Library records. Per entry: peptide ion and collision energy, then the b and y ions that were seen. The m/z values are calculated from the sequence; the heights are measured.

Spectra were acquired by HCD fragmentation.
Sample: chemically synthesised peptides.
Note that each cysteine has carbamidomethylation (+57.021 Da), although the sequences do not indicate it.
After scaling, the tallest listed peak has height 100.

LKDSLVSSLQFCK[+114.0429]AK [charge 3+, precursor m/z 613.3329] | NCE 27
147.113;20 [y1]
218.150;12 [y2]
242.186;9 [b2]
384.197;16 [y5²⁺]
448.226;7 [y6²⁺]
460.288;14 [y3]
504.768;8 [y7²⁺]
557.329;14 [b5]
620.318;51 [y4]
656.398;24 [b6]
767.387;100 [y5]
798.906;10 [y13²⁺]
830.462;35 [b8]
895.445;55 [y6]
943.546;21 [b9]
1008.530;9 [y7]
1071.604;11 [b10]
1095.562;11 [y8]
1182.594;14 [y9]

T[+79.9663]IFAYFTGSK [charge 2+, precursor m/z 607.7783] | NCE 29
147.113;2 [y1]
234.145;2 [y2]
291.166;5 [y3]
295.105;5 [b2]
392.214;8 [y4]
442.174;2 [b3]
460.729;8 [y8²⁺]
517.271;2 [y9²⁺]
539.282;15 [y5]
702.346;36 [y6]
773.383;57 [y7]
920.451;100 [y8]
1033.535;20 [y9]

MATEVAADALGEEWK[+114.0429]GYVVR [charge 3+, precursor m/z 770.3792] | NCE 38
175.119;36 [y1]
203.085;38 [b2]
274.187;15 [y2]
304.133;23 [b3]
373.256;19 [y3]
433.175;10 [b4]
511.283;5 [y7²⁺]
532.244;4 [b5]
536.319;9 [y4]
593.341;94 [y5]
603.281;2 [b6]
668.836;2 [y10²⁺]
725.378;2 [y11²⁺]
835.478;45 [y6]
1021.558;51 [y7]
1150.600;37 [y8]
1279.643;22 [y9]
1336.664;100 [y10]
1449.749;25 [y11]
1520.786;13 [y12]
1635.812;9 [y13]
1706.850;5 [y14]
1777.887;3 [y15]

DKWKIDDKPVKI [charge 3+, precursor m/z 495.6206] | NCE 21
132.102;24 [y1]
244.129;16 [b2]
260.197;7 [y2]
292.710;12 [y5²⁺]
336.197;5 [b5²⁺]
350.224;100 [y6²⁺]
393.711;12 [b6²⁺]
407.737;3 [y7²⁺]
430.208;4 [b3]
451.224;6 [b7²⁺]
456.318;26 [y4]
464.279;5 [y8²⁺]
515.272;28 [b8²⁺]
528.327;13 [y9²⁺]
584.413;6 [y5]
613.332;14 [b10²⁺]
621.366;72 [y10²⁺]
671.388;4 [b5]
677.380;47 [b11²⁺]
699.440;7 [y6]
786.414;41 [b6]
901.441;7 [b7]

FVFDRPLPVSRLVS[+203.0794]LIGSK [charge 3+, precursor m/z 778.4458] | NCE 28
147.113;43 [y1]
234.145;41 [y2]
247.144;21 [b2]
291.166;100 [y3]
404.250;25 [y4]
509.239;9 [b4]
657.870;25 [b11²⁺]
665.341;23 [b5]
763.946;26 [b13²⁺]
834.998;10 [y14²⁺]
909.001;9 [b14²⁺]
913.049;46 [y15²⁺]
965.543;33 [b15²⁺]
1022.086;96 [b16²⁺]
1044.097;9 [y17²⁺]
1050.596;67 [b17²⁺]
1094.112;38 [b18²⁺]

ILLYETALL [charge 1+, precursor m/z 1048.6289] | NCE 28
227.175;46 [b2]
245.186;7 [y2]
340.259;52 [b3]
417.271;5 [y4]
503.323;16 [b4]
632.365;18 [b5]
709.377;5 [y6]
733.413;20 [b6]
804.450;100 [b7]
917.534;22 [b8]

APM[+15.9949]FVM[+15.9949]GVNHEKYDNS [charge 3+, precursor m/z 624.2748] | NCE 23
169.097;25 [b2]
704.812;50 [y12²⁺]
778.346;75 [y13²⁺]
826.366;25 [b14²⁺]
851.864;100 [y14²⁺]

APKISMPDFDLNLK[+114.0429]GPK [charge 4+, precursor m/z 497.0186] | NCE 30
147.113;11 [y1]
169.097;11 [b2]
244.166;20 [y2]
249.158;4 [b5²⁺]
297.192;8 [b3]
301.187;99 [y3]
314.678;4 [b6²⁺]
328.708;5 [y5²⁺]
410.276;7 [b4]
420.718;3 [b8²⁺]
442.272;4 [y7²⁺]
453.242;13 [y11³⁺]
497.308;57 [b5]
499.785;4 [y8²⁺]
543.325;53 [y4]
551.766;7 [b10²⁺]
573.319;13 [y9²⁺]
628.349;58 [b6]
630.833;9 [y10²⁺]
656.409;36 [y5]
679.359;100 [y11²⁺]
770.452;44 [y6]
840.428;7 [b8]
883.536;22 [y7]
998.563;18 [y8]
1102.524;5 [b10]
1145.631;15 [y9]
1260.658;11 [y10]

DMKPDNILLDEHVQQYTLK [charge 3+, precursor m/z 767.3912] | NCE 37
147.113;100 [y1]
247.075;6 [b2]
260.197;55 [y2]
361.245;42 [y3]
375.170;24 [b3]
508.780;15 [y8²⁺]
524.308;33 [y4]
573.301;6 [y9²⁺]
578.289;3 [b10²⁺]
587.249;6 [b5]
630.815;6 [y10²⁺]
652.366;27 [y5]
687.357;9 [y11²⁺]
701.292;24 [b6]
743.899;12 [y12²⁺]
780.425;58 [y6]
814.376;33 [b7]
879.493;61 [y7]
927.460;6 [b8]
963.502;30 [y16²⁺]
1016.552;36 [y8]
1145.595;24 [y9]
1155.571;6 [b10]
1260.622;33 [y10]
1284.614;6 [b11]
1373.706;42 [y11]
1486.790;21 [y12]

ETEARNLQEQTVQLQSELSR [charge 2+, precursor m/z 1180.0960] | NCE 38
175.119;75 [y1]
231.098;10 [b2]
262.151;23 [y2]
360.140;9 [b3]
375.235;56 [y3]
504.278;14 [y4]
587.278;30 [b5]
591.310;30 [y5]
650.810;12 [b11²⁺]
719.368;25 [y6]
764.374;4 [b13²⁺]
814.405;15 [b7]
832.452;42 [y7]
942.464;26 [b8]
960.511;45 [y8]
965.011;5 [y16²⁺]
1000.530;100 [y17²⁺]
1059.579;28 [y9]
1071.506;35 [b9]
1115.575;24 [y19²⁺]
1160.627;32 [y10]
1199.565;15 [b10]
1288.686;34 [y11]
1300.613;13 [b11]
1399.681;27 [b12]
1417.728;20 [y12]
1527.740;14 [b13]
1545.787;15 [y13]
1658.871;4 [y14]
1772.914;3 [y15]

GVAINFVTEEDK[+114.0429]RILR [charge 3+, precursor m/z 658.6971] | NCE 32
157.097;21 [b2]
175.119;6 [y1]
228.134;33 [b3]
288.203;1 [y2]
341.218;2 [b4]
400.267;13 [y5²⁺]
401.287;1 [y3]
457.780;3 [y6²⁺]
522.301;3 [y7²⁺]
586.823;3 [y8²⁺]
602.330;1 [b6]
637.347;24 [y9²⁺]
686.881;31 [y10²⁺]
760.415;36 [y11²⁺]
799.526;4 [y5]
817.436;100 [y12²⁺]
873.979;32 [y13²⁺]
909.497;58 [y14²⁺]

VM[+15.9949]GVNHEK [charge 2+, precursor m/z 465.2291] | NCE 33
147.113;46 [y1]
247.111;18 [b2]
276.155;6 [y2]
342.177;6 [y6²⁺]
413.214;21 [y3]
415.695;37 [y7²⁺]
527.257;25 [y4]
626.326;11 [y5]
683.347;100 [y6]
830.383;27 [y7]

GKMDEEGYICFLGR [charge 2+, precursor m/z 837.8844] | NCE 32
175.119;11 [y1]
186.124;60 [b2]
232.140;20 [y2]
317.164;24 [b3]
345.224;12 [y3]
432.191;20 [b4]
492.293;17 [y4]
561.234;8 [b5]
652.324;45 [y5]
690.276;9 [b6]
747.298;3 [b7]
765.408;40 [y6]
809.374;10 [y13²⁺]
910.361;9 [b8]
928.471;24 [y7]
985.492;100 [y8]
1023.445;6 [b9]
1114.535;56 [y9]
1183.476;1 [b10]
1243.578;44 [y10]
1358.604;57 [y11]
1443.628;3 [b12]
1489.645;44 [y12]

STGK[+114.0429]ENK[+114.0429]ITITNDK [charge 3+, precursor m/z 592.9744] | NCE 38
147.113;9 [y1]
189.087;18 [b2]
262.140;24 [y2]
376.183;29 [y3]
477.230;70 [y4]
590.314;32 [y5]
617.289;7 [b5]
691.362;100 [y6]
804.446;30 [y7]
973.470;7 [b7]
1046.584;6 [y8]
1289.670;5 [y10]